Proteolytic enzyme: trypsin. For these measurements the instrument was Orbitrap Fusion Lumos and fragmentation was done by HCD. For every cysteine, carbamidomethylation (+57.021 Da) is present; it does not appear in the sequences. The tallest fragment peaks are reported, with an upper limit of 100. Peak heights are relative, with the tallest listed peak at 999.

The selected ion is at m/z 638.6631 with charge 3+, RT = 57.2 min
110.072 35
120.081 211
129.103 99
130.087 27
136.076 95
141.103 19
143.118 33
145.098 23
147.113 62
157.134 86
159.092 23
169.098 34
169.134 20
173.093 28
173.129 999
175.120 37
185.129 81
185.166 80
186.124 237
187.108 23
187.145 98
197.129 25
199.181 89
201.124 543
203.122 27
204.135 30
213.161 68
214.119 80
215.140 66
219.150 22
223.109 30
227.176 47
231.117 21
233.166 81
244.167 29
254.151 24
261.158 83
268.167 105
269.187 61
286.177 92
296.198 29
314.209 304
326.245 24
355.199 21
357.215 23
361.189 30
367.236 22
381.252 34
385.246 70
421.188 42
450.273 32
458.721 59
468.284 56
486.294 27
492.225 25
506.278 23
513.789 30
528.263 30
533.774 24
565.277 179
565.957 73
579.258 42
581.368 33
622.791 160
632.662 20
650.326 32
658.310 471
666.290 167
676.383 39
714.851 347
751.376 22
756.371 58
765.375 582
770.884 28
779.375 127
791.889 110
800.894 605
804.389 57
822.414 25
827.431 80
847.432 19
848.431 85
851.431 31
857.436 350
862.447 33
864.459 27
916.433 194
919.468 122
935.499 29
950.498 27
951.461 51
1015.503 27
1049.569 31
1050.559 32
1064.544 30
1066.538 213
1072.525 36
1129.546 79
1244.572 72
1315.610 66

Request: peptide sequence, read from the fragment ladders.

The precursor m/z of 638.6631 at charge 3+ translates to a neutral mass of 1912.967 Da.

Start at 19.018 (water plus a proton) and follow the y series from the C-terminus:
y1 147.113: +128.095 = K
y2 204.135: +57.022 = G
y3 261.158: +57.023 = G
y4 421.188: +160.030 = C(+57.02)
y5 492.225: +71.037 = A
y6 579.258: +87.033 = S
y7 666.290: +87.032 = S
y8 779.375: +113.085 = L/I
y9 916.433: +137.058 = H
y10 1015.503: +99.070 = V
y11 1072.525: +57.022 = G
y12 1129.546: +57.021 = G
y13 1244.572: +115.026 = D
y14 1315.610: +71.038 = A
Delta (MH+ - last y): 598.36 = a gap, left open

b ladder as read from the N-terminus, with a proton (1.007) as the base:
b2 201.124: +200.117 = possibly L/I + S, or T + V (order not shown)
b3 314.209: +113.085 = L/I
b4 385.246: +71.037 = A
b5 486.294: +101.048 = T

Given the precursor mass, the b ion at 486.294 and the y ion at 1315.610 break bonds that are 113.08 apart: L/I

What the steps support is [200.117]LATLADGGVHLSSACGGK; they leave the rest open. I and L are not distinguished.

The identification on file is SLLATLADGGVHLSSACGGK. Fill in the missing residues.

SL accounts for the 200.117 gap (calc. 200.116).
Whole peptide: calculated 1912.968 Da, measured 1912.967.

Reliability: firm
Marked peaks: 147.113 y1 | 204.135 y2 | 261.158 y3 | 421.188 y4 | 492.225 y5 | 579.258 y6 | 666.290 y7 | 779.375 y8 | 916.433 y9 | 458.721 y9++ | 1015.503 y10 | 1072.525 y11 | 1129.546 y12 | 565.277 y12++ | 1244.572 y13 | 622.791 y13++ | 1315.610 y14 | 658.310 y14++ | 714.851 y15++ | 765.375 y16++ | 800.894 y17++ | 857.436 y18++ | 201.124 b2 | 314.209 b3 | 385.246 b4 | 486.294 b5 | 129.103 y1-H2O | 130.087 y1-NH3 | 186.124 y2-H2O | 187.108 y2-NH3 | 756.371 y16-H2O++ | 791.889 y17-H2O++ | 848.431 y18-H2O++ | 296.198 b3-H2O | 367.236 b4-H2O | 468.284 b5-H2O | 581.368 b6-H2O | 173.129 a2 | 632.662 precursor-H2O+++ | 145.098 int AT-CO | 157.134 int LA-CO | 173.093 int AT | 185.129 int LA | 187.145 int TL-CO | 197.129 int TL-H2O | 199.181 int LL-CO | 214.119 int GGV | 215.140 int TL | 227.176 int LL | 268.167 int LAT-H2O | 286.177 int LAT | 357.215 int ATLA | 110.072 H immonium